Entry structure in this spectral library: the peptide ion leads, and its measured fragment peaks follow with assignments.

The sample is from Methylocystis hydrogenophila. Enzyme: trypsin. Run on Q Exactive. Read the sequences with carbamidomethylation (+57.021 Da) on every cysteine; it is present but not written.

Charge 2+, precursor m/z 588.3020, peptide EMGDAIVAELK
'915.51','7397' "y9"
'858.49','1170' "y8"
'743.47','4001' "y7"
'672.43','5283' "y6"
'656.33','876'
'599.24','588'
'571.25','500'
'559.35','9999' "y5"
'553.24','1514'
'486.17','4170' "b5-H2O"
'484.28','553'
'460.28','5537' "y4"
'458.17','639'
'440.16','454'
'415.13','8412' "b4-H2O"
'413.24','1207' "internal-IVAE"
'389.24','1455' "y3"
'387.13','1069'
'371.23','1300' "y3-H2O"
'369.12','2215'
'357.18','734' "internal-GDAI"
'329.18','536'
'314.17','486' "internal-AEL"
'311.17','770'
'304.10','381' "internal-MGD"
'300.16','2049' "internal-DAI"
'300.10','1174' "b3-H2O"
'284.20','501' "internal-AIV"
'261.09','868' "b2"
'260.20','3989' "y2"
'244.09','1700' "internal-GDA"
'243.08','4609' "b2-H2O"
'242.19','442' "y2-H2O"
'233.10','7670' "a2"
'217.06','547'
'215.14','403'
'215.09','2210'
'213.16','397' "internal-IV"
'201.12','431'
'201.09','629' "internal-AE"
'198.09','568'
'185.16','374' "internal-IV-CO"
'185.13','637' "internal-AI"
'185.09','6205'
'175.12','688'
'173.06','666' "internal-GD"
'171.11','806' "internal-VA"
'167.08','6059'
'159.09','525'
'157.13','781' "internal-AI-CO"
'147.11','2236' "y1"
'145.06','451' "internal-GD-CO"
'143.12','580' "internal-VA-CO"
'136.08','2031'
'130.09','971' "y1-NH3"
'129.10','1493' "y1-H2O"
'127.05','540'
'120.08','1168'
'110.07','923'
'104.05','1473' "imm. M"
'102.06','1429' "a1"
'86.10','5175' "imm. L/I"
'84.08','942' "imm. K-NH3"
'84.05','956' "imm. E-H2O"
ID confidence: very high, 99%

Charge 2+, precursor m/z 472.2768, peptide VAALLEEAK
'844.48','1778' "y8"
'773.44','3486' "y7"
'702.40','1368' "y6"
'701.36','954'
'667.35','433'
'664.38','295'
'653.37','306'
'649.33','736'
'627.33','305'
'589.32','1999' "y5"
'556.30','394'
'490.31','349'
'484.21','417'
'476.24','966' "y4"
'463.75','290'
'455.26','364'
'415.70','358'
'402.25','492'
'372.18','340' "internal-LEE"
'347.19','514' "y3"
'334.18','438'
'329.18','491' "y3-H2O"
'327.19','521'
'290.15','428'
'279.13','276'
'276.17','409'
'256.17','371' "internal-AAL"
'243.13','460' "internal-LE"
'242.15','1622' "b3"
'239.11','799'
'229.15','382'
'227.18','436' "internal-LL"
'218.15','930' "y2"
'215.14','345' "internal-LE-CO"
'209.11','290'
'205.10','604'
'199.18','1308' "internal-LL-CO"
'197.13','454'
'195.09','377'
'191.12','310'
'187.14','279'
'185.16','445'
'185.13','661' "internal-AL"
'177.10','677'
'175.12','1688'
'171.11','4946' "b2"
'167.09','392'
'157.13','910' "internal-AL-CO"
'147.11','1081' "y1"
'143.12','5307' "a2"
'136.08','915'
'130.09','462' "y1-NH3"
'129.10','1207' "y1-H2O"
'129.07','497'
'120.08','1561'
'115.09','360'
'110.07','1695'
'102.06','637' "imm. E"
'101.07','423'
'86.10','8153' "imm. L/I"
'84.08','833' "imm. K-NH3"
'84.05','545' "imm. E-H2O"
'72.08','9999' "imm. V"
'70.07','3320'
ID confidence: very high, 99%

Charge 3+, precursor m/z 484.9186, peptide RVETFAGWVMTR
'947.48','1848' "b8"
'919.48','1222' "a8"
'820.41','1611' "y7"
'761.39','6752' "b7"
'753.40','1926'
'749.38','4919' "y6"
'734.36','700'
'733.40','1192' "a7"
'704.37','2588' "b6"
'696.28','1156'
'692.35','2035' "y5"
'676.38','1691' "a6"
'654.34','2051'
'633.34','5849' "b5"
'605.34','2044' "a5"
'603.31','2827'
'589.31','775'
'583.30','1104'
'550.73','1193'
'508.19','1195'
'506.28','9843' "y4"
'503.26','635'
'494.18','903'
'468.26','1225' "b4-H2O"
'460.25','726'
'458.65','5078'
'427.77','986'
'409.21','1095'
'407.21','7157' "y3"
'385.22','1018' "b3"
'369.20','873'
'302.16','771'
'276.17','1543' "y2"
'262.14','1631'
'259.14','886' "y2-NH3"
'258.16','664'
'244.11','2093' "internal-GW"
'235.11','1042'
'221.13','1409'
'216.11','1584' "internal-GW-CO"
'215.10','1787'
'213.16','866'
'207.11','2247'
'201.12','713'
'199.18','756'
'187.11','3899'
'187.09','1346'
'185.17','1649'
'183.15','869'
'175.12','3264' "y1"
'171.11','656'
'169.10','823'
'159.09','9999' "imm. W"
'147.11','1473'
'143.12','1129'
'141.10','694'
'136.08','4030'
'132.08','1557'
'130.09','880'
'130.07','1708'
'129.10','1483'
'120.08','8881' "b2-NH3^2"
'110.07','1016'
'104.05','947' "imm. M"
ID confidence: very high, 99%

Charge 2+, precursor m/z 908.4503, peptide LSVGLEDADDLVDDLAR
'1615.78','798' "y15"
'1516.71','6498' "y14"
'1459.69','2345' "y13"
'1346.61','9999' "y12"
'1328.60','2030' "y12-H2O"
'1217.57','9672' "y11"
'1102.54','5615' "y10"
'1100.02','641'
'1031.50','5727' "y9"
'1026.49','777'
'916.47','4013' "y8"
'899.44','510' "precursor-H2O^2"
'808.39','731' "y15^2"
'801.45','3598' "y7"
'799.39','426' "y15-H2O^2"
'714.36','420' "b7"
'688.36','4030' "y6"
'673.35','495'
'615.36','423'
'589.29','4213' "y5"
'581.33','415' "b6-H2O"
'526.28','517'
'514.25','846'
'486.26','696'
'474.27','3034' "y4"
'470.30','766' "b5"
'468.25','856'
'452.29','739' "b5-H2O"
'451.22','520'
'442.30','1532' "a5"
'425.28','464'
'424.29','459'
'416.21','848'
'415.18','711' "internal-GLED"
'413.19','572'
'399.22','842' "internal-VGLE"
'371.23','881'
'369.18','432'
'359.24','2707' "y3"
'357.21','3230' "b4"
'353.22','858'
'339.20','2090' "b4-H2O"
'329.22','1836' "a4"
'300.16','1114' "internal-GLE"
'294.18','462'
'282.18','1745' "b3-H2O"
'276.17','459'
'270.18','1146' "internal-VGL"
'269.19','551'
'266.12','1071'
'246.16','1031' "y2"
'245.08','422' "internal-ED"
'244.13','1941' "internal-SVG"
'243.13','856' "internal-LE"
'201.12','3430' "b2"
'195.09','1308'
'187.11','676' "internal-SV"
'183.11','742' "b2-H2O"
'175.12','1769' "y1"
'173.13','1265' "a2"
'171.11','1566' "internal-GL"
'159.11','799' "internal-SV-CO"
'143.12','1410' "internal-GL-CO"
'136.08','435'
ID confidence: very high, 99%

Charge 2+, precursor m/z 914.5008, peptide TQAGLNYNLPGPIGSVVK
'1598.89','832' "y16"
'1527.85','779' "y15"
'1470.84','311' "y14"
'1357.75','1857' "y13"
'1340.72','279' "y13-NH3"
'1243.70','1517' "y12"
'1080.64','1867' "y11"
'1063.62','181' "y11-NH3"
'975.49','710' "b9"
'966.60','1485' "y10"
'958.47','527' "b9-NH3"
'957.48','183' "b9-H2O"
'941.44','242'
'940.45','220'
'862.40','237' "b8"
'853.51','9999' "y9"
'845.38','306' "b8-NH3"
'835.51','375' "y9-H2O"
'828.36','251'
'756.46','720' "y8"
'748.36','359' "b7"
'746.38','371'
'731.33','327' "b7-NH3"
'730.35','276' "b7-H2O"
'729.36','226'
'707.41','695'
'699.44','691' "y7"
'616.27','225'
'608.34','465'
'590.33','537'
'585.30','295' "b6"
'568.27','670' "b6-NH3"
'567.29','247' "b6-H2O"
'551.25','187'
'550.26','214'
'519.25','248'
'509.27','219' "internal-PGPIGS"
'505.24','248' "internal-LNYN"
'489.30','1283' "y5"
'471.25','381' "b5"
'453.25','345' "b5-H2O"
'443.26','500' "a5"
'432.28','277' "y4"
'422.24','212' "internal-PGPIG"
'392.16','189' "internal-NYN"
'365.22','300' "internal-LPGP"
'358.17','797' "b4"
'356.19','356' "internal-AGLN"
'343.20','248' "internal-GSVV"
'341.14','270' "b4-NH3"
'340.16','244' "b4-H2O"
'337.22','197'
'325.19','290' "internal-NLP"
'301.15','884' "b3"
'298.18','236'
'278.11','315' "internal-NY"
'246.18','378' "y2"
'242.15','193' "internal-AGL"
'230.11','2673' "b2"
'228.13','191' "internal-LN"
'212.10','245' "b2-H2O"
'195.08','514'
'147.11','384' "y1"
'130.09','198' "y1-NH3"
ID confidence: very high, 99%

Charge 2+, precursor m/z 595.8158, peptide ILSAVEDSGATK
'1077.54','1070' "y11"
'1059.54','109' "y11-H2O"
'975.44','104'
'974.45','118'
'964.46','8661' "y10"
'946.45','454' "y10-H2O"
'877.43','1468' "y9"
'843.49','103'
'806.39','2363' "y8"
'717.31','120'
'715.40','762'
'707.32','2375' "y7"
'689.31','358' "y7-H2O"
'587.33','107'
'586.81','570' "precursor-H2O^2"
'578.28','1074' "y6"
'539.28','110'
'530.27','234' "y11-H2O^2"
'463.25','1517' "y5"
'403.70','345' "y8^2"
'385.24','211' "b4"
'376.22','596' "y4"
'373.21','217'
'371.23','293' "internal-LSAV"
'367.23','528' "b4-H2O"
'357.07','211'
'339.24','188'
'319.20','212' "y3"
'314.21','607' "b3"
'299.14','218'
'296.20','528' "b3-H2O"
'276.17','270'
'272.16','220' "internal-LSA"
'258.15','481' "internal-SAV"
'254.15','367' "internal-LSA-H2O"
'248.16','316' "y2"
'240.14','106' "internal-SAV-H2O"
'239.11','109'
'229.12','190' "internal-VE"
'227.18','3715' "b2"
'218.15','116'
'201.12','637' "internal-LS"
'201.09','249'
'199.18','7543' "a2"
'183.11','107' "internal-LS-H2O"
'175.12','426'
'173.13','290' "internal-LS-CO"
'173.09','266' "internal-AT"
'171.11','216' "internal-AV"
'159.08','621' "internal-SA"
'147.11','782' "y1"
'145.10','218' "internal-AT-CO"
'143.12','201' "internal-AV-CO"
'136.08','591'
'131.08','417' "internal-SA-CO"
'130.09','327' "y1-NH3"
'129.10','2021' "y1-H2O"
'120.08','525'
'110.07','492'
'102.06','191' "imm. E"
'101.07','118'
'86.10','9999' "imm. L/I"
'84.08','1104' "imm. K-NH3"
'84.05','253' "imm. E-H2O"
ID confidence: very high, 99%